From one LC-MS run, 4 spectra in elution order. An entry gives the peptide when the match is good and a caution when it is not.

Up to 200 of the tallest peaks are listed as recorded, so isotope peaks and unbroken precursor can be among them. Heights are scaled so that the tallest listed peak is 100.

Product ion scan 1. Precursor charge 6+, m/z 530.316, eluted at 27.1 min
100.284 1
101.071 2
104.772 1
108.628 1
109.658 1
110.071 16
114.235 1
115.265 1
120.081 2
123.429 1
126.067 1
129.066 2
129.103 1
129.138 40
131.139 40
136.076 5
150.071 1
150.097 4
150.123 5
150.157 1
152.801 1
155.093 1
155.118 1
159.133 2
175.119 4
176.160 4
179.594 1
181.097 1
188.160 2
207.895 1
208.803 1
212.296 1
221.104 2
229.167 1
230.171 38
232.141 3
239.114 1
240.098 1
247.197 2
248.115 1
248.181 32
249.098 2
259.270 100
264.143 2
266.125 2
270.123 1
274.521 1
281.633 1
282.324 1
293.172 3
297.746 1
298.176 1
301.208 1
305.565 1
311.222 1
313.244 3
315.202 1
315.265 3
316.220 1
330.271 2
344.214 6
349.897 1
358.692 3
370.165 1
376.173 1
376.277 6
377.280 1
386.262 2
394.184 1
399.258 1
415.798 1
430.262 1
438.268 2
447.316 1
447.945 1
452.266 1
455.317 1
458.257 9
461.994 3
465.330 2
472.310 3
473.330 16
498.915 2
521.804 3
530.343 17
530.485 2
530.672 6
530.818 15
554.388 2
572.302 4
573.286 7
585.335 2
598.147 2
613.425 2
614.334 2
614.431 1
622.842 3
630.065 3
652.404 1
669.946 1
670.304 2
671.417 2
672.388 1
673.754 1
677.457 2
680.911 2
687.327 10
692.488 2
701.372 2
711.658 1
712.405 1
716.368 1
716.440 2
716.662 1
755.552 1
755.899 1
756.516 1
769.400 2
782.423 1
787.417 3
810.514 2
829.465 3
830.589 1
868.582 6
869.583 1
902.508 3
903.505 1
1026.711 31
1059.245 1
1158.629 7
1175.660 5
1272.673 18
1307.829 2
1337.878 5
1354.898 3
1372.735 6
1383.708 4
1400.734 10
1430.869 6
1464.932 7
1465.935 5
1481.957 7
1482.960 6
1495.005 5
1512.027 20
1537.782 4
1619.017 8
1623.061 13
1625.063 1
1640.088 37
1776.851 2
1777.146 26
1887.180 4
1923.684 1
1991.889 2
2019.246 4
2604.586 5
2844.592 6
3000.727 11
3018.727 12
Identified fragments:
y1	376.277
y2	473.330
y3	830.589
y3^2	415.798
y4^2	465.330
y5	1026.711
y6^2	692.488
y6^3	461.994
y7	1512.027
y7^2	756.516
y8	1640.088
y9	1777.146
y11	2019.246
y11^3	673.754
y14	2604.586
b1	344.214
b2	458.257
b3	573.286
b4	687.327
b6	1158.629
b7	1272.673
b8	1400.734
b9	1537.782
b9^2	769.400
y2-18	455.317
y7-17	1495.005
y8-17	1623.061
b4-17	670.304
b8-17	1383.708
a1	316.220
a2	430.262
a8	1372.735
internal QH	266.125
internal QHQ	394.184
internal NK(tmt)	472.310
internal K(tmt)PV	554.388
Imm-Q	101.071
Imm-H	110.071
cleaved tag	230.171
reporter	129.138
reporter	131.139
y1 isotope	377.280
First choice: (tmt)-NNN(deam)NNK(tmt)NQHQQK(tmt)PVK(tmt)PK(tmt) [about even] or (tmt)-NNNN(deam)NK(tmt)NQHQQK(tmt)PVK(tmt)PK(tmt) [about even]

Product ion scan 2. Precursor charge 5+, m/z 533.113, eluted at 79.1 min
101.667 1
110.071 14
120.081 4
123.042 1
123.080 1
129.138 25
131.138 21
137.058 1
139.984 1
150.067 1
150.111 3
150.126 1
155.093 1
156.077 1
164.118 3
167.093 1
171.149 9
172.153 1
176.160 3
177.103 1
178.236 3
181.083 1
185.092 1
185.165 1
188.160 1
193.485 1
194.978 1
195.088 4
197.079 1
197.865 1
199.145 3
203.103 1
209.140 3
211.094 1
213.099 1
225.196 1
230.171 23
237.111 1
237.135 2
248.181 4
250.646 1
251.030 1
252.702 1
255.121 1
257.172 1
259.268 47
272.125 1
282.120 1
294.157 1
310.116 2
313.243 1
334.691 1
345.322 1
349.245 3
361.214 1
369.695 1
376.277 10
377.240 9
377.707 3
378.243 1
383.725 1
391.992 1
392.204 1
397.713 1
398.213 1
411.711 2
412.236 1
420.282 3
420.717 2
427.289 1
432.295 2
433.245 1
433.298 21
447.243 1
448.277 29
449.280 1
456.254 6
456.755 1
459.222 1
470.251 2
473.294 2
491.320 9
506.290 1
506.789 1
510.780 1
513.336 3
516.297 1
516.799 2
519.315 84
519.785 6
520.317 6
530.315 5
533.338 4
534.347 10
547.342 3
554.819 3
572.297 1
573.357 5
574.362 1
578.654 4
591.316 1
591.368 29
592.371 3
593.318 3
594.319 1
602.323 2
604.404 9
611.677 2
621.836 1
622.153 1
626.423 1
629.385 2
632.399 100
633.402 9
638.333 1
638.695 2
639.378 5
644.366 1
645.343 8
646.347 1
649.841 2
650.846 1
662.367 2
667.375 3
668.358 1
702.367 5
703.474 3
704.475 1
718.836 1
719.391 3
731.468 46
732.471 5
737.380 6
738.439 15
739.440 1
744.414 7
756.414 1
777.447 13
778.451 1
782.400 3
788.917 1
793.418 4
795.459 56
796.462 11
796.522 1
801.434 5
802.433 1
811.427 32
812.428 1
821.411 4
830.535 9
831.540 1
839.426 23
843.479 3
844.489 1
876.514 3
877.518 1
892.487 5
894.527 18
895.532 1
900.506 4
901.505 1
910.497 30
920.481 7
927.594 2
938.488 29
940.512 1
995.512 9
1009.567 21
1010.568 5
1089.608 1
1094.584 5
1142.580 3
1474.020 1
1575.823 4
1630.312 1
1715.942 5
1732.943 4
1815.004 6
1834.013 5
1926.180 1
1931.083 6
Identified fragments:
y1	376.277
y2	433.298
y4	591.368
y5	738.439
y6	795.459
y7	894.527
y8^2	516.297
y10^2	602.323
y13	1732.943
y15	1931.083
y15^3	644.366
b1	377.240
b2	448.277
b3	519.315
b4	632.399
b5	731.468
b6	830.535
y4-18	573.357
y6-18	777.447
y7-18	876.514
y10-18^2	593.318
a1	349.245
a2	420.282
a3	491.320
a4	604.404
a5	703.474
internal GH-28	167.093
internal VV-28	171.149
internal GH	195.088
internal VV	199.145
internal HV-28	209.140
internal HV	237.135
internal VGD	272.125
internal GHV	294.157
internal N(deam)GH	310.116
internal DK(tmt)	473.294
internal GDK(tmt)	530.315
internal VGDK(tmt)	629.385
internal GDK(tmt)N(deam)	645.343
internal K(tmt)N(deam)GH	667.375
Imm-H	110.071
Imm-F	120.081
cleaved tag	230.171
reporter	129.138
reporter	131.138
internal VV-28 isotope	172.153
b1 isotope	378.243
b2 isotope	449.280
b3 isotope	520.317
y4-18 isotope	574.362
y4 isotope	592.371
b4 isotope	633.402
internal GDK(tmt)N(deam) isotope	646.347
a5 isotope	704.475
b5 isotope	732.471
y5 isotope	739.440
y6-18 isotope	778.451
y6 isotope	796.462
b6 isotope	831.540
y7-18 isotope	877.518
y7 isotope	895.532
First choice: (tmt)-FAALVVVGDK(tmt)N(deam)GHVGFGTGK(tmt) [highly likely]
Monoisotopic mass: 2660.5259 Da
Bond coverage: 15 of 19

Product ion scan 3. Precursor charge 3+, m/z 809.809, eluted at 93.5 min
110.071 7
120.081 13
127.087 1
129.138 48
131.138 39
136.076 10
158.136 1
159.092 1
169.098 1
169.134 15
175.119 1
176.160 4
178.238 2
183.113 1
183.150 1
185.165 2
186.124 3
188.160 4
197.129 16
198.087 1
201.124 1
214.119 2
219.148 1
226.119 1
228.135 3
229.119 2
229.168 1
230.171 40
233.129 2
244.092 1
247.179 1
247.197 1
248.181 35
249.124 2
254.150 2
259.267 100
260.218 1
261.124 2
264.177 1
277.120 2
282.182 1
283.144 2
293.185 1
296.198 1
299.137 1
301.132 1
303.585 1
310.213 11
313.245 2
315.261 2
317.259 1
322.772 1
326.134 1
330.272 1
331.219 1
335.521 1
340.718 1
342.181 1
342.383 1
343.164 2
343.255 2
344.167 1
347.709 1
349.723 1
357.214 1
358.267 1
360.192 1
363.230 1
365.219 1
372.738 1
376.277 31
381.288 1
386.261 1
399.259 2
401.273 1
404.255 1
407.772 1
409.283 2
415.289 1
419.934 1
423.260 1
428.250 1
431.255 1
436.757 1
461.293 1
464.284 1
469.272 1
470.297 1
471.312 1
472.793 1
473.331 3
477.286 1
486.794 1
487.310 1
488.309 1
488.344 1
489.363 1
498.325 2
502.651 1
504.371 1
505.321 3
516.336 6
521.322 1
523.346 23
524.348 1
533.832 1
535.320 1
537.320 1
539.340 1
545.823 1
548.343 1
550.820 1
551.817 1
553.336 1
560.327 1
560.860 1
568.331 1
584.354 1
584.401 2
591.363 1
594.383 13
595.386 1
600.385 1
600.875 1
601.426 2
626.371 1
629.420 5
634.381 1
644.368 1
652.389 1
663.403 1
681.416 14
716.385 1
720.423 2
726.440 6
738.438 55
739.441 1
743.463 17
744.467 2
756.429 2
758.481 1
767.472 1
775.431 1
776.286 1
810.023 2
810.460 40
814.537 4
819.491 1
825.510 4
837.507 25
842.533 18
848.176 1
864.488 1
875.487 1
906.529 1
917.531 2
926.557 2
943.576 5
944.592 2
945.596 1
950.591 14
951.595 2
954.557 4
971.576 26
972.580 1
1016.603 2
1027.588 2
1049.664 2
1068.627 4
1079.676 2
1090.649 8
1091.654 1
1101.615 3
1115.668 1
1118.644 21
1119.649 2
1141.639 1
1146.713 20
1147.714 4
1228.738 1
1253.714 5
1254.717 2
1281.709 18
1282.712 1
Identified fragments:
y1	376.277
y2	523.346
y3	594.383
y4	681.416
y5	738.438
y6	837.507
y7	950.591
y8	1049.664
y9	1146.713
b2	415.289
b3	516.336
b4	629.420
b5	743.463
b6	842.533
b7	971.576
b8	1118.644
b9	1281.709
b15^2	917.531
y1-18	358.267
y4-18	663.403
y5-18	720.423
y6-18	819.491
b3-18	498.325
b5-17	726.440
b5-18^2	363.230
b6-17	825.510
b7-17	954.557
b7-18^2	477.286
b8-17	1101.615
b8-18^2	550.820
a1	330.272
a3	488.344
a4	601.426
a6	814.537
a7	943.576
a8	1090.649
a9	1253.714
internal PV-28	169.134
internal NV-28	186.124
internal PV	197.129
internal VE-28	201.124
internal NV	214.119
internal LN	228.135
internal VE	229.119
internal YP-28	233.129
internal EF-28	249.124
internal YP	261.124
internal EF	277.120
internal PVL	310.213
internal NVE	343.164
internal LVGS	357.214
internal YPV	360.192
internal PVLV	409.283
internal TLNV	428.250
internal PVLVGS	553.336
Imm-F	120.081
Imm-Y	136.076
cleaved tag	230.171
reporter	129.138
reporter	131.138
internal NVE isotope	344.167
y2 isotope	524.348
y3 isotope	595.386
y5 isotope	739.441
b5 isotope	744.467
y7 isotope	951.595
b7 isotope	972.580
a8 isotope	1091.654
b8 isotope	1119.649
y9 isotope	1147.714
a9 isotope	1254.717
b9 isotope	1282.712
First choice: K(tmt)GTLNVEFYPVLVGSAFK(tmt) [highly likely] or (tmt)-KGTLNVEFYPVLVGSAFK(tmt) [less likely]
Monoisotopic mass: 2426.3979 Da
Bond coverage: 16 of 17

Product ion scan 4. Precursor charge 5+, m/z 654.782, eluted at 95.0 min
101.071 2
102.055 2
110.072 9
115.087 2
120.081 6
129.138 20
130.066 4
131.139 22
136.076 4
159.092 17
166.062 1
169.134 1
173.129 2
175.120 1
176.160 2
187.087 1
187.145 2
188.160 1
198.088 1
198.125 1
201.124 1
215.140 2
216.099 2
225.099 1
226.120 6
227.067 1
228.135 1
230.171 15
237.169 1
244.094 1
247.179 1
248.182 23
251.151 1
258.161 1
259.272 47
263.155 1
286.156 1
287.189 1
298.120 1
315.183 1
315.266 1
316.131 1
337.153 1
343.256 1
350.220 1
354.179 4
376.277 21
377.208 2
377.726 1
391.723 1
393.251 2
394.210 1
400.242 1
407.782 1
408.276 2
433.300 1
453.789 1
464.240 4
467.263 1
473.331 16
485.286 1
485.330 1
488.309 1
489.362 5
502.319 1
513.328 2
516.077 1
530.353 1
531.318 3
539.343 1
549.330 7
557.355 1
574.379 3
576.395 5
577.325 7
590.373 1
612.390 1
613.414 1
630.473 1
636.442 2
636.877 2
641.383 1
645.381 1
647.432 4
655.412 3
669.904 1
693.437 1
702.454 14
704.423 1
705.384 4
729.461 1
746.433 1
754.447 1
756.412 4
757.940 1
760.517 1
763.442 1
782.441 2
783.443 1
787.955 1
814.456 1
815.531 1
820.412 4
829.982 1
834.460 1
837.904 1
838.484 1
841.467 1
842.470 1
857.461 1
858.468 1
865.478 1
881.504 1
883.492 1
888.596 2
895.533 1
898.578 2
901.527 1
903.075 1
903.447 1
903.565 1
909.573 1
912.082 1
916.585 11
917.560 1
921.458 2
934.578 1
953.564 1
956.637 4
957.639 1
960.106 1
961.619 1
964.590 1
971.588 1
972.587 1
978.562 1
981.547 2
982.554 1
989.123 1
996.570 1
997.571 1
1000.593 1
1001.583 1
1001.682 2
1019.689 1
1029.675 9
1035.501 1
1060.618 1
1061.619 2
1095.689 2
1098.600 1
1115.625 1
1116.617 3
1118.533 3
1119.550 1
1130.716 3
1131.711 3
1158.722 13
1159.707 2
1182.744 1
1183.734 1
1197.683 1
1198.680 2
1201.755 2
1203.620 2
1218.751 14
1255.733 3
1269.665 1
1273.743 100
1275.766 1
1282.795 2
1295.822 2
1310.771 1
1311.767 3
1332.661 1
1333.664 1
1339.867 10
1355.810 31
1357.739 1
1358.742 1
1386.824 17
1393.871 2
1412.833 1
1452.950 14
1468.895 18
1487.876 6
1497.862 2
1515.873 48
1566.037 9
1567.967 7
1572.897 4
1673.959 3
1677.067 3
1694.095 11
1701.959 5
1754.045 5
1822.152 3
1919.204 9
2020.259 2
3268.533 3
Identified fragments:
y1	376.277
y2	489.362
y3	576.395
y4	647.432
y5	760.517
y7	956.637
y9^2	613.414
y10	1339.867
y11	1452.950
y12	1566.037
y13	1694.095
y14	1822.152
y15	1919.204
y15^2	960.106
y16	2020.259
b1	377.208
b2	464.240
b3	577.325
b4	705.384
b5	820.412
b6	921.458
b7	1035.501
y13-17	1677.067
y14-17^2	903.075
y21-18^2	1273.743
b2-64	400.242
b3-64	513.328
b4-64	641.383
b5-64	756.412
b6-64	857.461
b6-18	903.447
b8-18	1118.533
b10-18	1332.661
a3	549.330
internal PQQ	354.179
internal PQQL	467.263
Imm-Q	101.071
cleaved tag	230.171
reporter	129.138
reporter	131.139
b6-64 isotope	858.468
y7 isotope	957.639
b10-18 isotope	1333.664
First choice: (tmt)-M(ox)SIQDTNTITPQQLINIRPVIASIK(tmt) at M+1 [almost certain]
Monoisotopic mass: 3267.8630 Da
Bond coverage: 21 of 24

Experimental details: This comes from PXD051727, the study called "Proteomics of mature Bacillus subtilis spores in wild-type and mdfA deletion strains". Organism: Bacillus subtilis PY79. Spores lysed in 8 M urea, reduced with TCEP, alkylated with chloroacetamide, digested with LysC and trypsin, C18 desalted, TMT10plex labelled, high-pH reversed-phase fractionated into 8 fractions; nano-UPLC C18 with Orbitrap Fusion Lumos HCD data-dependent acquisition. Sample details: strain: PY79; material: mature spores; extract: high pH reversed-phase peptide fraction; fraction: 7. The digestion used trypsin.